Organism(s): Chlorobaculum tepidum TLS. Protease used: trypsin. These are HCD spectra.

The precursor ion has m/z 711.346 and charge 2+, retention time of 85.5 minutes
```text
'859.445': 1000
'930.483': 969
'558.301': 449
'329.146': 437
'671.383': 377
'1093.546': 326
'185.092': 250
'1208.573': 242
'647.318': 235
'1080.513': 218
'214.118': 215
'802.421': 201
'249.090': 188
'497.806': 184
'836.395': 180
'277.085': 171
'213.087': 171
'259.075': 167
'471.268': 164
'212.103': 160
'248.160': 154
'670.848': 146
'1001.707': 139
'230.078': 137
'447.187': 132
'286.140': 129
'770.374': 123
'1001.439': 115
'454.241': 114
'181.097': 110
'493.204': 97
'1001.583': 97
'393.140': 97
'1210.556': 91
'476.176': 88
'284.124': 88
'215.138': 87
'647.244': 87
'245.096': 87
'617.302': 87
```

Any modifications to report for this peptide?
No modification to report.

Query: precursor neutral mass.
1420.677 Da; that is (m/z − 1.00728) times 2.

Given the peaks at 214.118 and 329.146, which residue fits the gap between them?
A difference of 115.028 is observed; it matches aspartate (D), residue mass 115.027.

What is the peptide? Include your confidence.
VNDYAGMISPQAR - 0.99

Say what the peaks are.
185.092 is internal SP, 214.118 is b2, 230.078 is internal ND, 329.146 is b3, 393.140 is internal NDY, 454.241 is y4-NH3, 471.268 is y4, 558.301 is y5, 671.383 is y6, 802.421 is y7, 859.445 is y8, 930.483 is y9, 1093.546 is y10, 1208.573 is y11

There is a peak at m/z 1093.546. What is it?
m/z 1093.546 is identified as y10, representing the last 10 residues (YAGMISPQAR), charge 1+.